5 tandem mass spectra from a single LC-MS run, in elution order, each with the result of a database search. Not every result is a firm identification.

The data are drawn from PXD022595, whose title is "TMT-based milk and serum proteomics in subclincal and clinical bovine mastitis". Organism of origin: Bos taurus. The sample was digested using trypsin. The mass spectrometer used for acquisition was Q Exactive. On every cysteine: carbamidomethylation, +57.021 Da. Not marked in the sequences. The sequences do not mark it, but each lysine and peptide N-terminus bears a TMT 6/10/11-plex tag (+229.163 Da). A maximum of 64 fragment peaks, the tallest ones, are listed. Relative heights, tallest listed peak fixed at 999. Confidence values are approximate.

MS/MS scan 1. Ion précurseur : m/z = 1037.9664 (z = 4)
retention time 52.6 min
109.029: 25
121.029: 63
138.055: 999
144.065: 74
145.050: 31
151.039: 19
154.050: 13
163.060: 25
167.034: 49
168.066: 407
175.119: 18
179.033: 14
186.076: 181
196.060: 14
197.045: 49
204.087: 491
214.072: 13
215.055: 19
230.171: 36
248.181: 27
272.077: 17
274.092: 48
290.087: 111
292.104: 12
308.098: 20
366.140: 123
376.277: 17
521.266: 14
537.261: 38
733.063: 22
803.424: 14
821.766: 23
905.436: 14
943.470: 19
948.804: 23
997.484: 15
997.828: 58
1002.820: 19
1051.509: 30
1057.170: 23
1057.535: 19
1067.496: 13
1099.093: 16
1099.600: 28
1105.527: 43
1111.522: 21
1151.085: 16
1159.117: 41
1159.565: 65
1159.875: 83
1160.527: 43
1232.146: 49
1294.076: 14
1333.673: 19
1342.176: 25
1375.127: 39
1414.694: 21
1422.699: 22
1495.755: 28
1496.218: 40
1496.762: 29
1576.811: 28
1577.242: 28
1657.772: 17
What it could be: unassigned

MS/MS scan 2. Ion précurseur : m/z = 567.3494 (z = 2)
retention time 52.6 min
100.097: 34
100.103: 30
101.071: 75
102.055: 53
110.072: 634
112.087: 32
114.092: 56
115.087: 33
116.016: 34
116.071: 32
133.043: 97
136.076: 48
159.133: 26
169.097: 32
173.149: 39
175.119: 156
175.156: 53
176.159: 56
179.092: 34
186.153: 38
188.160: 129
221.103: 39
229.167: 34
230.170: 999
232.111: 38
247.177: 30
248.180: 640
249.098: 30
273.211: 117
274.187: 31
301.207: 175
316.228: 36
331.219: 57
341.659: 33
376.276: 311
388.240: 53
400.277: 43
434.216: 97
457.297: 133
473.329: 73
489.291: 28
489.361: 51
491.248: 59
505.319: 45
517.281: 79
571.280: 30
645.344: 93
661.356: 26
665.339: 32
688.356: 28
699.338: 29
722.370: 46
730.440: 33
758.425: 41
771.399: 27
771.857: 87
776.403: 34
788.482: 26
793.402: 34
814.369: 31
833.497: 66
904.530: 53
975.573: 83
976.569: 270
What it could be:
- ASTTAPK (prob. 55%)
- something else (prob. 45%)
Peak annotations: intact tag = 230.17, a1 = 273.21, b1 = 301.21, y1 = 376.28, b2 = 388.24, y2 = 473.33, b3 = 489.29, b6 = 758.43, y6 = 833.50

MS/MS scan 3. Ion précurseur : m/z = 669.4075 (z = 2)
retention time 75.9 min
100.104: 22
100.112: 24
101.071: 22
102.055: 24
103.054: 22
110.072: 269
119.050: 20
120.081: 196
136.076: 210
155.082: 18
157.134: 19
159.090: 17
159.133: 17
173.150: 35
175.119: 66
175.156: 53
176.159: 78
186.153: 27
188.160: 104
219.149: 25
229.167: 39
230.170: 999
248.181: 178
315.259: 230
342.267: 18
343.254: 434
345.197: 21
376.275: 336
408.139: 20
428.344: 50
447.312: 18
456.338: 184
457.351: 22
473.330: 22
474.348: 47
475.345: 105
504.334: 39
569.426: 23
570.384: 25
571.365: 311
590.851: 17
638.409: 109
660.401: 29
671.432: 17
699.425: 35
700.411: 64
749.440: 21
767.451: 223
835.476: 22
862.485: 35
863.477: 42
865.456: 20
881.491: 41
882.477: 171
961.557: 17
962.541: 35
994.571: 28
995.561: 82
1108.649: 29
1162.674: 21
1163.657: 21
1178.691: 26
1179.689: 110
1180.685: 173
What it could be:
- LLDYVEK (prob. 50%)
- something else (prob. 50%)
Peak annotations: E immonium = 102.06, Y immonium = 136.08, intact tag = 230.17, a1 = 315.26, b1 = 343.25, y1 = 376.28, a2 = 428.34, b2 = 456.34, b3 = 571.37, parent-18^2 = 660.40, y4-18 = 749.44, y4 = 767.45, y5-17 = 865.46, y5 = 882.48, b6 = 962.54, y6 = 995.56

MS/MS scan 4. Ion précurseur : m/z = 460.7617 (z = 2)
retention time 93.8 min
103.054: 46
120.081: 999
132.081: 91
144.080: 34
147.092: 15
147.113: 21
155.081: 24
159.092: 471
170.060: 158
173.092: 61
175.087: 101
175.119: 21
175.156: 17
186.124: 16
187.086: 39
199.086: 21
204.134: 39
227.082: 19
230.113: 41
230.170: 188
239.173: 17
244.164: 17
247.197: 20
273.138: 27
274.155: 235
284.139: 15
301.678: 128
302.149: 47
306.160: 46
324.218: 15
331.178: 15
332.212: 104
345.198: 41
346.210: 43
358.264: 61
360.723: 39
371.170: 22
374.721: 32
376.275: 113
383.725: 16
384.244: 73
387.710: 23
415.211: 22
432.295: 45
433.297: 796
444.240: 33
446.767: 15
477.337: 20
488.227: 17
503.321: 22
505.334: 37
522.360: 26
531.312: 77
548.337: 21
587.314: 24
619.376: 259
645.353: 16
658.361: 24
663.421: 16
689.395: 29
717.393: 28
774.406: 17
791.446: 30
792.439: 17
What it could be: not identified

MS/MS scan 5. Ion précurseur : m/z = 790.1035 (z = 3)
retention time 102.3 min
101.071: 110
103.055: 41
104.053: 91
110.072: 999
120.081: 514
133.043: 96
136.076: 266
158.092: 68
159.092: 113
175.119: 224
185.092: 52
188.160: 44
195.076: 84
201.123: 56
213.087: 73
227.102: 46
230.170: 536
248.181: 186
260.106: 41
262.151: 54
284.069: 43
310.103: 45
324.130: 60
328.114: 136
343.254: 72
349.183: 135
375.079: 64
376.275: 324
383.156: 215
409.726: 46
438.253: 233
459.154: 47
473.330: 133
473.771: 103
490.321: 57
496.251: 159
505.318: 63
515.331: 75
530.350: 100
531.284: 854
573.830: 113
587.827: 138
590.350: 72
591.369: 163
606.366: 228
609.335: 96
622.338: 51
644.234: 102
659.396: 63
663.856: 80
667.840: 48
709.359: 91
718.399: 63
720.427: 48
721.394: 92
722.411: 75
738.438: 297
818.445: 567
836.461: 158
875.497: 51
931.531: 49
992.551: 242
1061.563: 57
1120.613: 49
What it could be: unknown
Several fragments fit a peptide of similar m/z: LFTFHADICTLPDTEK, charge 3, m/z 789.42; its peaks: y1 = 376.28, b2 = 490.32, y2 = 505.32, b3 = 591.37, y3 = 606.37, y4 = 721.39, b4 = 738.44, y5 = 818.45, b5 = 875.50, y6 = 931.53, b7 = 1061.56